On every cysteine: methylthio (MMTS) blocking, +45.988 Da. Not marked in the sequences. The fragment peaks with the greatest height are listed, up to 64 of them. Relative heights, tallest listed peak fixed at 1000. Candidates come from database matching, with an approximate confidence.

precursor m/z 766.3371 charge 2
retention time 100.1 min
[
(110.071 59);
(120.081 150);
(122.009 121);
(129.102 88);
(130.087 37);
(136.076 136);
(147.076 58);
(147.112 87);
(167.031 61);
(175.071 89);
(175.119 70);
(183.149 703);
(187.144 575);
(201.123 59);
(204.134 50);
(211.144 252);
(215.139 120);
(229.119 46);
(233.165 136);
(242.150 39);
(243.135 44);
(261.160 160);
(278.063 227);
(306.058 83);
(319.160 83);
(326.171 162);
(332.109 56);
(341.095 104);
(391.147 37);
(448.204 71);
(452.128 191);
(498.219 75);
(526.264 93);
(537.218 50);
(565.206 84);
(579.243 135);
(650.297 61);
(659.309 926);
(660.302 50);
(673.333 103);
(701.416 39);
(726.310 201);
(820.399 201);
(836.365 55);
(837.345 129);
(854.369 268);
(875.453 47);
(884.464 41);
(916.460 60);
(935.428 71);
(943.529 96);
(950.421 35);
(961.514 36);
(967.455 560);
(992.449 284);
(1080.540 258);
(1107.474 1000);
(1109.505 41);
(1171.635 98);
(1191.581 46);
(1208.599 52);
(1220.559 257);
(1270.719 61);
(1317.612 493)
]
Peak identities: 120.081 [immonium F] | 129.102 [y1-H2O] | 130.087 [y1-NH3] | 147.076 [a2] | 147.112 [y1] | 175.071 [b2] | 306.058 [b3-H2O] | 319.160 [y3] | 391.147 [internal CQI] | 448.204 [y4] | 452.128 [b4] | 537.218 [a5] | 565.206 [b5] | 579.243 [y5] | 726.310 [y6] | 836.365 [y7-H2O] | 837.345 [y7-NH3] | 854.369 [y7] | 950.421 [y8-NH3] | 967.455 [y8] | 1080.540 [y9] | 1191.581 [y10-NH3] | 1208.599 [y10]
Rank 1: SSCQIIQFMEGDK - 99%
Modifications: only the fixed ones
Calculated monoisotopic mass: 1530.6517 Da
Share of listed intensity explained: 28%
Backbone bonds with an ion: 10 of 12
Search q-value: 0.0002
From protein: DDB1- and CUL4-associated factor 8 (Dcaf8, Q5U2M6)
Organism: Rattus norvegicus

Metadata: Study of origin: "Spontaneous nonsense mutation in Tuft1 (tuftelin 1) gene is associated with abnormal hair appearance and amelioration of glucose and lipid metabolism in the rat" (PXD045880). Sampled organism(s): Rattus norvegicus. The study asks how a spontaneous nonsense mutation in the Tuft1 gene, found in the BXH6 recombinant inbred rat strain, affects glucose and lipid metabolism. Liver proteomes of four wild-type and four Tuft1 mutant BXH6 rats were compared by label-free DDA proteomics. Sample details: strain: BXH6 recombinant inbred; material: liver; genotype: wild type. Digestion protease: trypsin. Run on Orbitrap Exploris 480, fragmented with HCD.